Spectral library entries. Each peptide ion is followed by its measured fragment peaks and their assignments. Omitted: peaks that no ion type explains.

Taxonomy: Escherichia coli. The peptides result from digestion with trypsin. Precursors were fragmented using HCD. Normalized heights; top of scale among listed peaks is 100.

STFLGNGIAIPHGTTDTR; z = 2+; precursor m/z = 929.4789
242.150	4	internal GIA
276.166	25	y2
318.144	15	b3-18
336.155	6	b3
609.262	3	internal PHGTTD
650.310	9	y6
659.317	3	b7-18
660.301	5	b7-17
677.328	5	b7
772.402	3	b8-18
773.389	3	b8-17
787.368	4	y7
843.438	5	b9-18
844.427	5	b9-17
861.448	4	b9
866.413	3	y8-18
867.400	3	y8-17
884.423	100	y8
920.475	2	parent-18^2
920.970	4	parent-17^2
957.512	3	b10-17
997.506	12	y9
1068.544	29	y10
1181.630	5	y11
1238.650	11	y12
1352.694	6	y13
1409.715	18	y14
1522.793	3	y15
1582.786	3	b16
Conf.: near certain